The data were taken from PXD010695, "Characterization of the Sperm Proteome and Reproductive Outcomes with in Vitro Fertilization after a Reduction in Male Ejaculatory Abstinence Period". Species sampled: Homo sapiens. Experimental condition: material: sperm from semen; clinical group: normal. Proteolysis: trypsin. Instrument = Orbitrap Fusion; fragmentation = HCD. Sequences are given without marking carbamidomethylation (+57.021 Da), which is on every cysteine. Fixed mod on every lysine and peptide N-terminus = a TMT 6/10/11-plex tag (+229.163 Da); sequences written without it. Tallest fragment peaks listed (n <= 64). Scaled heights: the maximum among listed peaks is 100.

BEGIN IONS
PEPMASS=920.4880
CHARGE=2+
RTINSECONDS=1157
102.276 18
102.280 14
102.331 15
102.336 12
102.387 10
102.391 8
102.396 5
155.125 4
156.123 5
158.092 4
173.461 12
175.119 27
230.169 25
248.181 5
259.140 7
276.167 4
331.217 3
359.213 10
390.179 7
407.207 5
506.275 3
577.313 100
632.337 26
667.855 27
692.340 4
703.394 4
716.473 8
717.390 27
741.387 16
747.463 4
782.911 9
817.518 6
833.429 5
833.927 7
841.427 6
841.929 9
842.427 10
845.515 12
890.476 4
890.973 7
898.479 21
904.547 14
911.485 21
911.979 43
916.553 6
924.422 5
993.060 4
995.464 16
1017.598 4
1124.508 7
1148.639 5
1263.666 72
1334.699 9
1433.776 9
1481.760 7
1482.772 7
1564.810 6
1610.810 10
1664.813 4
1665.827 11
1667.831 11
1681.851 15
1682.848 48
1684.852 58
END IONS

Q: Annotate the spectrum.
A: y1-NH3+ = 158.092, y1+ = 175.119, whole tag = 230.169, y2-NH3+ = 259.140, y2+ = 276.167, a1+ = 331.217, b1+ = 359.213, y3-NH3+ = 390.179, y3+ = 407.207, y4+ = 506.275, y5+ = 577.313, b7++ = 632.337, b8++ = 667.855, y6+ = 692.340, b2+ = 716.473, b9++ = 717.390, y11++ = 741.387, b10++ = 782.911, a3+ = 817.518, b11++ = 833.429, b11++ isotope = 833.927, b3+ = 845.515, p-H2O++ = 911.485, p-NH3++ = 911.979, b4+ = 916.553, y8+ = 924.422, y9+ = 995.464, b5+ = 1017.598, y10+ = 1124.508, b6+ = 1148.639, b7+ = 1263.666, b8+ = 1334.699, b9+ = 1433.776, y11+ = 1481.760, y11+ isotope = 1482.772, b10+ = 1564.810

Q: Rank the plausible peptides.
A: EKEATMDAVMTR [99%]

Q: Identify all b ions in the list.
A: b1, b2, b3, b4, b5, b6, b7, b8, b9, b10 and b11.

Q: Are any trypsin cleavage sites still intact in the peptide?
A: 1, namely after K2.

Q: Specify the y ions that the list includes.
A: y1, y2, y3, y4, y5, y6, y8, y9, y10 and y11.